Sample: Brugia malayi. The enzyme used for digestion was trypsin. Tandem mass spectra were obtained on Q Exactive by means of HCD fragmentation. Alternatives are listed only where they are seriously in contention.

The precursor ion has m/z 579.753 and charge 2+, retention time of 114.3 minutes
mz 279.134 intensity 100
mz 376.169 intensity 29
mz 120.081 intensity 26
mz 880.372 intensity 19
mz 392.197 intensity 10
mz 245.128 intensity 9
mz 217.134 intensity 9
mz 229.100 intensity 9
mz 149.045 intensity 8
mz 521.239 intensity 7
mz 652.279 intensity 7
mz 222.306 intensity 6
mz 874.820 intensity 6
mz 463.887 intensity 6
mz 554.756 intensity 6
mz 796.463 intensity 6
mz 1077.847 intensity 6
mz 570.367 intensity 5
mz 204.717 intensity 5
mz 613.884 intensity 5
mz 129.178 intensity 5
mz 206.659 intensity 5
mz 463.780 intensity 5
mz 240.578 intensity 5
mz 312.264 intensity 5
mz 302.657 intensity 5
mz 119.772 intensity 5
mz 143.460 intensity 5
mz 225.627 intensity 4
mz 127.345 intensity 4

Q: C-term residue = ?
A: Y = tyrosine.

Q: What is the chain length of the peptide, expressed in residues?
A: Residue count: 9.

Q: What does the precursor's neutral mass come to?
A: 1157.491 Da, i.e. (m/z − 1.00728) × 2.

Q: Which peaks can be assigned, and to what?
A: 279.134 [y2]; 376.169 [b3]; 120.081 [immonium F]; 880.372 [b7]; 392.197 [internal-PFF]; 245.128 [internal-PF]; 217.134 [internal-PF-28]; 229.100 [b2]; 521.239 [internal-PFFE]; 652.279 [b5]

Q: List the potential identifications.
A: MPFFEPMPY (95%)

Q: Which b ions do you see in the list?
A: b2, b3, b5 and b7.

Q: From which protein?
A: Bm2798 (Bm2798, A0A0J9Y6K8), residues 143 to 151.